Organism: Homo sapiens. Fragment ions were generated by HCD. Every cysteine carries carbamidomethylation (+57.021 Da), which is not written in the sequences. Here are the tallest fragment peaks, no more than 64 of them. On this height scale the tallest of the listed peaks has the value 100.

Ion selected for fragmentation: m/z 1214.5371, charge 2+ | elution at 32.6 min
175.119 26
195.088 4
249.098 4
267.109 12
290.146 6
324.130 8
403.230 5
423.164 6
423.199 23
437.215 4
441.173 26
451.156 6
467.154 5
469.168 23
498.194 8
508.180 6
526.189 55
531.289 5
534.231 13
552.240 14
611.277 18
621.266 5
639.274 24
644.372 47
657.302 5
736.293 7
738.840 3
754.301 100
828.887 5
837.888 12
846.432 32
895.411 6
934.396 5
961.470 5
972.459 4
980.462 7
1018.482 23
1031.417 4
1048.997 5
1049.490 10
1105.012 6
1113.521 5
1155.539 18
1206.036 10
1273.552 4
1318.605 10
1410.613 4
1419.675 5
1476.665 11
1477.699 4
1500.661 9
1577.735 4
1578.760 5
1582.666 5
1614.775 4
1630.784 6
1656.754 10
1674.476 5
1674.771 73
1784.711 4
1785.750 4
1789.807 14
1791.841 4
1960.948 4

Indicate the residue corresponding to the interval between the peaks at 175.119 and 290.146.
Measured gap 115.027 versus residue mass 115.027: a match to aspartate (D).

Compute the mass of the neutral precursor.
That works out to 2427.060 Da: (m/z − 1.00728) × 2.

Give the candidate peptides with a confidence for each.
{"SDEHGIDPTGTYHGDSDLQLDR": 0.99}

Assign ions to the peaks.
175.119 = y1 | 195.088 = int HG | 249.098 = int EH-18 | 267.109 = int EH | 290.146 = y2 | 324.130 = int EHG | 403.230 = y3 | 423.199 = int HGID | 437.215 = int EHGI | 441.173 = a4 | 451.156 = b4-18 | 469.168 = b4 | 498.194 = a5 | 508.180 = b5-18 | 526.189 = b5 | 531.289 = y4 | 611.277 = a6 | 621.266 = b6-18 | 639.274 = b6 | 644.372 = y5 | 657.302 = int PTGTYH | 736.293 = b7-18 | 738.840 = y13^2+ | 754.301 = b7 | 828.887 = y15-18^2+ | 837.888 = y15^2+ | 846.432 = y7 | 895.411 = y16^2+ | 934.396 = b9-18 | 961.470 = y8 | 980.462 = y18^2+ | 1018.482 = y9 | 1048.997 = y19^2+ | 1049.490 = y19^2+ 13C | 1155.539 = y10 | 1206.036 = precursor-17^2+ | 1318.605 = y11 | 1476.665 = y13 | 1577.735 = y14 | 1656.754 = y15-18 | 1674.771 = y15 | 1784.711 = b17 | 1789.807 = y16

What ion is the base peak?
It is b7 at m/z 754.301: the first 7 residues (SDEHGID), charge 1+.

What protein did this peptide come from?
Tubulin beta chain (TUBB, P07437), residues 25 to 46.

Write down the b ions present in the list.
b4, b5, b6, b7 and b17.